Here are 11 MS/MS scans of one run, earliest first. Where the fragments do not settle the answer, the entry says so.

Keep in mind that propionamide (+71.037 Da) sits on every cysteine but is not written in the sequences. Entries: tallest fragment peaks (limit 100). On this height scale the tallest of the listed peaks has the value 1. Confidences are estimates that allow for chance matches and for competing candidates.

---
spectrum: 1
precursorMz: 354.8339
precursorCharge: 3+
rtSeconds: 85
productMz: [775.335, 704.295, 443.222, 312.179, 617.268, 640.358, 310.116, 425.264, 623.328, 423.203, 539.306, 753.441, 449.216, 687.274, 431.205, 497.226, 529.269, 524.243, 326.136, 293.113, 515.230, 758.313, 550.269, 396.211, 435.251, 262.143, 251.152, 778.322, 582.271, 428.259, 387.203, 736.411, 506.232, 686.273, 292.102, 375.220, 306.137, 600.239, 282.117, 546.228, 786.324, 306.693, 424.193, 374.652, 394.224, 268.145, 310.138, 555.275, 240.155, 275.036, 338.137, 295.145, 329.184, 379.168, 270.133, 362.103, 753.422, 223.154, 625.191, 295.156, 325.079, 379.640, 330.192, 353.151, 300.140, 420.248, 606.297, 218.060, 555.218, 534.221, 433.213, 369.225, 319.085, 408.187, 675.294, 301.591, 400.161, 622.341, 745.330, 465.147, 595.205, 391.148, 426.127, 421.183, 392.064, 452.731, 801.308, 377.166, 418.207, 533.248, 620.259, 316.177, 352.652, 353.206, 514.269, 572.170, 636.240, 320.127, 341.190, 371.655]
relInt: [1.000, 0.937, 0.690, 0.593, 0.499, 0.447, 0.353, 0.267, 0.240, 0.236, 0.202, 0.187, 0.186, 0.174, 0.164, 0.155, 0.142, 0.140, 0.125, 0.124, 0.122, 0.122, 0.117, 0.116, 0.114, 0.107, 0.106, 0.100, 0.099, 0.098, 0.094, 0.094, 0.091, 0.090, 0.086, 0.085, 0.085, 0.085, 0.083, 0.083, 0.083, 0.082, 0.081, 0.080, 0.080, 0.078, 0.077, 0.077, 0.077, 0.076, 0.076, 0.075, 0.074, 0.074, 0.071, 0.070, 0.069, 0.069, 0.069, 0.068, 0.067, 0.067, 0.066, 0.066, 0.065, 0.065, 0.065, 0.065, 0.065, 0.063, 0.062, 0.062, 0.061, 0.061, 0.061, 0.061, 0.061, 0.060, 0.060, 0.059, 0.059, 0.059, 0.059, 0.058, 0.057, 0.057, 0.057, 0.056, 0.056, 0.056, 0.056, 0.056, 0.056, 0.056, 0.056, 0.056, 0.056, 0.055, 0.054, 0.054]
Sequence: STVASCMHR [99%]
Modifications: only the fixed ones
Cleavages seen: 5 of 8
Observed mass: 1061.480 Da
Matched peaks: 312.179 [y2]; 443.222 [y3]; 617.268 [y4]; 704.295 [y5]; 352.652 [y5²⁺]; 775.335 [y6]; 620.259 [b6]; 295.156 [y2-NH3]; 600.239 [y4-NH3]; 686.273 [y5-H2O]; 687.274 [y5-NH3]; 758.313 [y6-NH3]; 379.168 [y6-H2O²⁺]

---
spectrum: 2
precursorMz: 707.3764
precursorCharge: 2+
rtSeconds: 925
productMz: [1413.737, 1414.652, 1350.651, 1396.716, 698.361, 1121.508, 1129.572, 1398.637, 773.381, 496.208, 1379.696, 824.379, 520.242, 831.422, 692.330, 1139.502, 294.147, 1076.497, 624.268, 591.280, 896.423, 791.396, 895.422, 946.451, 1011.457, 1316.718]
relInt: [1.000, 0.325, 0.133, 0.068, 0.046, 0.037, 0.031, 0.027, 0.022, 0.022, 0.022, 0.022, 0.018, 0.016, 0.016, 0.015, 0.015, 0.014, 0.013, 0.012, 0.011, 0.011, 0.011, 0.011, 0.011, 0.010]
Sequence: QRPGQQVATCVR [60%]; or something else [40%]
Observed mass: 1412.738 Da
Matched peaks: 1129.572 [y10]; 698.361 [p-H2O²⁺]; 1413.737 [p]
Apparently also in the isolation window: KFEDATVQSDM[Oxidation]K (2+), giving 294.147 [y2]; 496.208 [y4]; 520.242 [b4]; 591.280 [b5]; 624.268 [y5]; 791.396 [b7]; 824.379 [y7]; 895.422 [y8]; 1121.508 [b10]

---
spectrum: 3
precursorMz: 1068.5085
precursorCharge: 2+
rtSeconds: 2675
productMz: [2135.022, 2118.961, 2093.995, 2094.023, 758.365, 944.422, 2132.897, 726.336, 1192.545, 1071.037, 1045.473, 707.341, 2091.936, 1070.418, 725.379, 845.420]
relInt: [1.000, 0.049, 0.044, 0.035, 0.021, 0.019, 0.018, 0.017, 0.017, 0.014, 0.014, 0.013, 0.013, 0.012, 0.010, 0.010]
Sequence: GPSRASSVTTFTGEPNTCPR [60%]; or something else [40%]
Observed mass: 2135.002 Da
Matched peaks: 758.365 [y6]; 944.422 [y8]; 1045.473 [y9]; 1192.545 [y10]

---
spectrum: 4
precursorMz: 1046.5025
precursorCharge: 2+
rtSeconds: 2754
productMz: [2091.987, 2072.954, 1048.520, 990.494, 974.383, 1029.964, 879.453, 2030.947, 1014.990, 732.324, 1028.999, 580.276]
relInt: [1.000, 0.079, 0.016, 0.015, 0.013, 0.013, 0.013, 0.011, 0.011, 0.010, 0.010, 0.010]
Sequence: ELEEKDGDVQAGANLSFNR [60%]; or something else [40%]
Observed mass: 2090.990 Da
Matched peaks: 2091.987 [p]

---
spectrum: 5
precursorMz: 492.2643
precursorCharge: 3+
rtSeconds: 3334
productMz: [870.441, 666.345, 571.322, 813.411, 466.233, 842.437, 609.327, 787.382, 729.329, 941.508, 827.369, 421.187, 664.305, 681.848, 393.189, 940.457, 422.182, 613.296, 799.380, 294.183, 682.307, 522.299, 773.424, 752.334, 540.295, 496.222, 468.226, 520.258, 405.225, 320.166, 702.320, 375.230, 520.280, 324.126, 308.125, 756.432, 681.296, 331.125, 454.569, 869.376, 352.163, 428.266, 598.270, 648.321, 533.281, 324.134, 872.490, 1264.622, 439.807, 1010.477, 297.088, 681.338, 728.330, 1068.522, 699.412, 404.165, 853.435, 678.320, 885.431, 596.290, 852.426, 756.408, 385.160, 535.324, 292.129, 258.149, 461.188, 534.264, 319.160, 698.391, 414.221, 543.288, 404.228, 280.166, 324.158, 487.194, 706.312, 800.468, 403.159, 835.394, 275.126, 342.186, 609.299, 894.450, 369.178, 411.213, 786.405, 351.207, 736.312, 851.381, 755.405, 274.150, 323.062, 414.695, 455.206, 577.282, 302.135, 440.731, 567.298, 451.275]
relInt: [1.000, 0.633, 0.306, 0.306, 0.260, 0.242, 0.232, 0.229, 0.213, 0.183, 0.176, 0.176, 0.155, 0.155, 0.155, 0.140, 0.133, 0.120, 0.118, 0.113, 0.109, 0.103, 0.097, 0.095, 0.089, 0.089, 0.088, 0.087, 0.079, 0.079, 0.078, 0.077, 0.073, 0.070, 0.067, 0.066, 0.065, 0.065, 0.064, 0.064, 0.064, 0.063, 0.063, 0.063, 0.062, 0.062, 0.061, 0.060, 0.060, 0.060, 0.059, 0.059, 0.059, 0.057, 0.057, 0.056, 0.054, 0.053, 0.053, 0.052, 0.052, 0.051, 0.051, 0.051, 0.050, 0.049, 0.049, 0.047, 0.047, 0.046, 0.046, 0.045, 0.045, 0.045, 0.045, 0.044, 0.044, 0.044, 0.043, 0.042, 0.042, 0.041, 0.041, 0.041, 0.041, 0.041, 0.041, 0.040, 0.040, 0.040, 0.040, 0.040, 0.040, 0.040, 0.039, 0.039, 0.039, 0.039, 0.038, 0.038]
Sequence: LPADHVSGYLQFK [90%]
Modifications: none
Cleavages seen: 8 of 12
Observed mass: 1473.771 Da
Matched peaks: 294.183 [y2]; 535.324 [y4]; 698.391 [y5]; 755.405 [y6]; 842.437 [y7]; 941.508 [y8]; 1264.622 [y11]; 681.338 [y12²⁺]; 534.264 [b5]; 940.457 [b9]; 404.228 [y3-H2O]

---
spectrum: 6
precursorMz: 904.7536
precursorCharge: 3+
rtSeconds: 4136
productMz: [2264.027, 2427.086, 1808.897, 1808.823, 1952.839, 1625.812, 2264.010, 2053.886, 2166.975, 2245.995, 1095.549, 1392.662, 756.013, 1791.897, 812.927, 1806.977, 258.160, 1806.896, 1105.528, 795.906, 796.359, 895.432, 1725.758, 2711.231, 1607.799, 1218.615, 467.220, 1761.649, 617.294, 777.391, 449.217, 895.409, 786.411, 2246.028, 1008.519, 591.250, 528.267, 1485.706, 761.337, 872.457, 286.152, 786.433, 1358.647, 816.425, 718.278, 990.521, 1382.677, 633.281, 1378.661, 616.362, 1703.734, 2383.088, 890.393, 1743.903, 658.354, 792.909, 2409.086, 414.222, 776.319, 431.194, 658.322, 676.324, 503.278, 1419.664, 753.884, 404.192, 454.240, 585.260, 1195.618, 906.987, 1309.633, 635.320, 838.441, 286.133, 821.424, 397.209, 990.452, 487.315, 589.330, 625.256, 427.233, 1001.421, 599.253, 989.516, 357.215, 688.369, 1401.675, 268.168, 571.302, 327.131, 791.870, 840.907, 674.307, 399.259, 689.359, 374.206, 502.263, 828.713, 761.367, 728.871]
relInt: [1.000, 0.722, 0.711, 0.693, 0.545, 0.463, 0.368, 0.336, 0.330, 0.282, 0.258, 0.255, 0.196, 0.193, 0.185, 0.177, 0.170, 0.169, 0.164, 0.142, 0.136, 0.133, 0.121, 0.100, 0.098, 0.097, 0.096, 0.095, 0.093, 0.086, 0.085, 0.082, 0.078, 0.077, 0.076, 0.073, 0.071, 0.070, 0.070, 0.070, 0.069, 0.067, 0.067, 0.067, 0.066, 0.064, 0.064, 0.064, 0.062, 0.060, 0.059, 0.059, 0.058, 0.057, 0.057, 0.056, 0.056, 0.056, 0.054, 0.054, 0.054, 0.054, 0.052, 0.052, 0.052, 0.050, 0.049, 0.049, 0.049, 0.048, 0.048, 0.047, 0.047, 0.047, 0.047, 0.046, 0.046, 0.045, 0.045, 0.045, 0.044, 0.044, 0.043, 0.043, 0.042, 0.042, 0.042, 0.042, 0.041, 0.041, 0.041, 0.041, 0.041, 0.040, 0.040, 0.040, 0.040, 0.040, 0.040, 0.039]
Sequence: WVYPLTPEANFTDSTTQSCTHSR [90%]
Modifications: only the fixed ones
Cleavages seen: 7 of 22
Observed mass: 2711.239 Da
Matched peaks: 674.307 [y5]; 761.337 [y6]; 1952.839 [y17]; 2053.886 [y18]; 2166.975 [y19]; 2264.027 [y20]; 2427.086 [y21]; 286.152 [b2]; 449.217 [b3]; 2246.028 [y20-H2O]; 2409.086 [y21-H2O]; 1401.675 [b12-H2O]; 258.160 [a2]; 374.206 [internal YPL]

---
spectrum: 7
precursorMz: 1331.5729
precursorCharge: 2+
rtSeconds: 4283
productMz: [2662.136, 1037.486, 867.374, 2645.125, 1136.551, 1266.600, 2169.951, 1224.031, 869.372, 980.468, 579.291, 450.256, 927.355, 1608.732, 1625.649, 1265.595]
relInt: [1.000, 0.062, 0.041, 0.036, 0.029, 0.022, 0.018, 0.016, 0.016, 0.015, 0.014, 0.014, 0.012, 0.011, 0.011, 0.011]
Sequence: ESFEGQM[Oxidation]TEDNIEVGICNEAGFR [90%]
Modifications: oxidation on M7
Cleavages seen: 7 of 22
Observed mass: 2661.131 Da
Matched peaks: 579.291 [y5]; 867.374 [y7]; 980.468 [y8]; 1037.486 [y9]; 1136.551 [y10]; 1265.595 [y11]; 2169.951 [y19]; 1625.649 [b14]; 2662.136 [p]

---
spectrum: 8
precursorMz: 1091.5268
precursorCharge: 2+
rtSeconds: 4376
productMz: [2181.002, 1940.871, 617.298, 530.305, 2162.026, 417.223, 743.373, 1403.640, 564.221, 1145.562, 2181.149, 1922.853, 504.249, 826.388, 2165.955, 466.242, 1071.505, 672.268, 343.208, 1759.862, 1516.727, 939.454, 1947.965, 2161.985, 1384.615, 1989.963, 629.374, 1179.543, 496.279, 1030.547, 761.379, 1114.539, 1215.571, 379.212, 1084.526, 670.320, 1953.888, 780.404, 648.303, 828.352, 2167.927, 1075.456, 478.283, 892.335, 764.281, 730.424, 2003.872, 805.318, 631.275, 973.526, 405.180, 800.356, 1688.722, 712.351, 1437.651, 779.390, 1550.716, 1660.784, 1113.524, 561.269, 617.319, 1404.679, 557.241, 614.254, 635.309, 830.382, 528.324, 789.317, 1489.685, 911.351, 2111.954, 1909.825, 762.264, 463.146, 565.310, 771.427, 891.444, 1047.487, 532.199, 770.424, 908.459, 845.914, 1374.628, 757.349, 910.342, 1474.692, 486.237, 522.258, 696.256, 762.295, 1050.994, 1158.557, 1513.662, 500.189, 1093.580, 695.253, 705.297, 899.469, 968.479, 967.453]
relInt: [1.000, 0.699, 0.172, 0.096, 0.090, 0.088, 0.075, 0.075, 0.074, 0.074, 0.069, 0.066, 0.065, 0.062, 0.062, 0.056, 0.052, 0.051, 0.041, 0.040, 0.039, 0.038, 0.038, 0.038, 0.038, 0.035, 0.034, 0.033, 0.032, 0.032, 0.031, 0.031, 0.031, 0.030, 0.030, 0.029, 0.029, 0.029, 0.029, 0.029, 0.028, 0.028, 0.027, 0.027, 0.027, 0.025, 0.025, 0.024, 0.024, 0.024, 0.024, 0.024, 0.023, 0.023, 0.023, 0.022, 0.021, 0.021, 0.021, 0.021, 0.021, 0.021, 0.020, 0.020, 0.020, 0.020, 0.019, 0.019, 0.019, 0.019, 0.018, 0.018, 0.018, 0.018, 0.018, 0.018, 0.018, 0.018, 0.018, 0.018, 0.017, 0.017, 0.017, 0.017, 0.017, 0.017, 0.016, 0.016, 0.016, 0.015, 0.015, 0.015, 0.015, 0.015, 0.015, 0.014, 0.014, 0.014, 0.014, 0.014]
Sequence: EIPGVCENGVCINM[Oxidation]VGSFR [90%]
Modifications: oxidation on M14
Cleavages seen: 8 of 18
Observed mass: 2181.039 Da
Matched peaks: 466.242 [y4]; 565.310 [y5]; 712.351 [y6]; 826.388 [y7]; 1113.524 [y9]; 635.309 [y11²⁺]; 496.279 [b5]; 670.320 [b6]; 1922.853 [y17-NH3]

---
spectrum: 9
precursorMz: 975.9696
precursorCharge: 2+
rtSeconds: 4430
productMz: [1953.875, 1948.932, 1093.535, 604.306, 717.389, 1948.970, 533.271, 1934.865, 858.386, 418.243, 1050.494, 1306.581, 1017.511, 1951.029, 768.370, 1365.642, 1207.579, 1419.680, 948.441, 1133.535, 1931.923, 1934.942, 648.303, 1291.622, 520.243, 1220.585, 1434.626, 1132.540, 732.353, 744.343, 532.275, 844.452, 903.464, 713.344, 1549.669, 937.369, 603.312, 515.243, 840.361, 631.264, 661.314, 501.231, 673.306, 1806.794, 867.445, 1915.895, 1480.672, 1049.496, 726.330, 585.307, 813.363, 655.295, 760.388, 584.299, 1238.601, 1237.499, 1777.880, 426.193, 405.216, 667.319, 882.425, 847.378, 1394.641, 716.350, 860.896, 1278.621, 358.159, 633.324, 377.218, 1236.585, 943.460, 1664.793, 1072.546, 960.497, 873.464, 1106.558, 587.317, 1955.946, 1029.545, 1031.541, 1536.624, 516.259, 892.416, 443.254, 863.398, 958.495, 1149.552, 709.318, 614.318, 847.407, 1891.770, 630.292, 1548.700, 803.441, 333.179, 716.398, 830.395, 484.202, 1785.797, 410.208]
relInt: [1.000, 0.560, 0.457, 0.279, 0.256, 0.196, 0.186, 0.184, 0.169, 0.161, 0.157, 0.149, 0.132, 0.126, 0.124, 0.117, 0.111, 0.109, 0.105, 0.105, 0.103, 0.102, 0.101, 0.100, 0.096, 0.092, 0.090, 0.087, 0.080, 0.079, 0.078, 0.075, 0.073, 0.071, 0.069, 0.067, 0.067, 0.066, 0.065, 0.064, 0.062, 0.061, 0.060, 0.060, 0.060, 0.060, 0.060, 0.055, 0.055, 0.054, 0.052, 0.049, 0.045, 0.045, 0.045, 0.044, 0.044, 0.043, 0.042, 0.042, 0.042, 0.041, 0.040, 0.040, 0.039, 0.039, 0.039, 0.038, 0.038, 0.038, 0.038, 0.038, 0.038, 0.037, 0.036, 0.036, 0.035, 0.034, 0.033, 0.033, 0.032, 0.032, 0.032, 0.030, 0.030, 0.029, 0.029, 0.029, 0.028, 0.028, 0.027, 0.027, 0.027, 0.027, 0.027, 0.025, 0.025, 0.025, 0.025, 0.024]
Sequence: ELDLSDANPEVTM[Oxidation]TMLR [55%]; or ELDLSDANPEVTMTM[Oxidation]LR [45%]
These differ only in where the modification sits.
Observed mass: 1949.925 Da
Matched peaks for the leading candidate: 667.319 [y5]; 768.370 [y6]; 867.445 [y7]; 1093.535 [y9]; 1207.579 [y10]; 604.306 [y10²⁺]; 1278.621 [y11]; 1480.672 [y13]; 358.159 [b3]; 673.306 [b6]; 744.343 [b7]; 858.386 [b8]; 803.441 [y7-CH4SO]; 1029.545 [y9-CH4SO]; 655.295 [b6-H2O]; 726.330 [b7-H2O]; 840.361 [b8-H2O]; 716.350 [a7]; 830.395 [a8]

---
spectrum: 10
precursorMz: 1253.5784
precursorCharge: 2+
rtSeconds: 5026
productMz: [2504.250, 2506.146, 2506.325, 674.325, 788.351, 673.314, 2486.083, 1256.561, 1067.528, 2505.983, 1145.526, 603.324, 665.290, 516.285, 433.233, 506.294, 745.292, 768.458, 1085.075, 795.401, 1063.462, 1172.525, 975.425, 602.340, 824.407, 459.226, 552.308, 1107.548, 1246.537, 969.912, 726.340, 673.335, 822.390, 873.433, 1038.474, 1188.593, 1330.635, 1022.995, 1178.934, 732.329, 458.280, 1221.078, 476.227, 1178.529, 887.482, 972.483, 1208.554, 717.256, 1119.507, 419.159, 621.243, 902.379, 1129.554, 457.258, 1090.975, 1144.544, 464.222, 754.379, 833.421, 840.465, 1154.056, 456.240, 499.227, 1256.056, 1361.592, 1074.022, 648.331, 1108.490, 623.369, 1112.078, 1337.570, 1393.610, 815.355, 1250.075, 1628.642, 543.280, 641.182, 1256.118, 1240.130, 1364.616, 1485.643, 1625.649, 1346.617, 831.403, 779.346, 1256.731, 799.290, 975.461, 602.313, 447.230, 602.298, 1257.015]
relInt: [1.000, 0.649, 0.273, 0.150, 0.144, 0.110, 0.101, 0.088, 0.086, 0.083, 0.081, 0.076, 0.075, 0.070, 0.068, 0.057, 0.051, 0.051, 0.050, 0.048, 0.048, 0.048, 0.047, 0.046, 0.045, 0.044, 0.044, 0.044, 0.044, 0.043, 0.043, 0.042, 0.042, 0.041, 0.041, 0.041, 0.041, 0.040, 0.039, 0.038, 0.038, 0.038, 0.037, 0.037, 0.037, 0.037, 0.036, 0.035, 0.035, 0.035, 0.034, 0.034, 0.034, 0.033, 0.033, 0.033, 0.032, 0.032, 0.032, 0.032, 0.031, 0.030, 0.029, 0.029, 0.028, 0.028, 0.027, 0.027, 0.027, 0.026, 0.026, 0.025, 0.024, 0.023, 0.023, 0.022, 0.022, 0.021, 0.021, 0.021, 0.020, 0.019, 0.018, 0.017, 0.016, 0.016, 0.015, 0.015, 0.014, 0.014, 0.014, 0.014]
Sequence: DNLLISCSSDGSVGLWDPESGQR [90%]
Modifications: only the fixed ones
Cleavages seen: 7 of 22
Observed mass: 2505.142 Da
Matched peaks: 447.230 [y4]; 673.335 [y6]; 788.351 [y7]; 1144.544 [y10]; 1330.635 [y12]; 456.240 [b4]; 1119.507 [b10]; 1485.643 [y14-NH3]; 552.308 [b5-NH3]; 1246.537 [b12-NH3]; 2506.146 [p]

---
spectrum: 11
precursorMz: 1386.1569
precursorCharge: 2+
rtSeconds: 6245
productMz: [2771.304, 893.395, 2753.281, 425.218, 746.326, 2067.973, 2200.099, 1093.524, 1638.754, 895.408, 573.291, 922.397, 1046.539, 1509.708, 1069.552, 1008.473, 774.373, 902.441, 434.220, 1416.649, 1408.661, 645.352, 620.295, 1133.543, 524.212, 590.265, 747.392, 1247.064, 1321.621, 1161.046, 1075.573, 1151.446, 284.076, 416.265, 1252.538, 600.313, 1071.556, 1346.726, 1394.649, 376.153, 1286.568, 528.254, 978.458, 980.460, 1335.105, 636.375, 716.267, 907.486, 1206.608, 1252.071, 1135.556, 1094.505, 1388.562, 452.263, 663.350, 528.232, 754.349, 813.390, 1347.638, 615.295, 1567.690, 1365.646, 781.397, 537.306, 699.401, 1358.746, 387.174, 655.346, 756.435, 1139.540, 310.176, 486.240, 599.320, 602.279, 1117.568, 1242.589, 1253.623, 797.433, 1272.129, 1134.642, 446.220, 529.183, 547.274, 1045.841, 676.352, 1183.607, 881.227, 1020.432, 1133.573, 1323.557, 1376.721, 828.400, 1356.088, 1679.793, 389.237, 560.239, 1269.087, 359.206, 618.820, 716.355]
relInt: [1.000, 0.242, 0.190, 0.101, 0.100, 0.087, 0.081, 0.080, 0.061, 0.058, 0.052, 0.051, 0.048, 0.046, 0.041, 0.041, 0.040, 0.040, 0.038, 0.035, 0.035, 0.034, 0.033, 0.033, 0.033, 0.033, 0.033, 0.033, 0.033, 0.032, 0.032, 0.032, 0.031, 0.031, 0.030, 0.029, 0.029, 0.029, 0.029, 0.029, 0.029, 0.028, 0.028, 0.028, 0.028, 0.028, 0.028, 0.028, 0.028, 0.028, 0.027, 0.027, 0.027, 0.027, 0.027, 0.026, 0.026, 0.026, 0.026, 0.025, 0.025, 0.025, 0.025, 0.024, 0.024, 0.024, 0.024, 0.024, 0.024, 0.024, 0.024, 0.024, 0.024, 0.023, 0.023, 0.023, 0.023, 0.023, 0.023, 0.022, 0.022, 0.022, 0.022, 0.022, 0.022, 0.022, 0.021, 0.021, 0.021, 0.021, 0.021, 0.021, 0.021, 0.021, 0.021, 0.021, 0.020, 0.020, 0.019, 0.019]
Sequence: MVDSLVEM[Oxidation]LVETSDLSIFCFYSR [90%]
Modifications: oxidation on M8
Cleavages seen: 10 of 22
Observed mass: 2770.299 Da
Matched peaks: 425.218 [y3]; 746.326 [y5]; 893.395 [y6]; 1093.524 [y8]; 1206.608 [y9]; 1321.621 [y10]; 1408.661 [y11]; 1509.708 [y12]; 1638.754 [y13]; 774.373 [b7]; 1133.543 [b10]; 1161.046 [y19-H2O²⁺]; 528.254 [b5-H2O]; 2771.304 [p]

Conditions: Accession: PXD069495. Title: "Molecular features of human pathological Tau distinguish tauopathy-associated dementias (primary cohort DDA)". The biological material was derived from Homo sapiens. Conditions of this sample: material: cerebral cortex; clinical group: Alzheimer disease; extract: sarkosyl-insoluble fraction. The digesting enzyme was trypsin. Spectrometer: timsTOF Pro.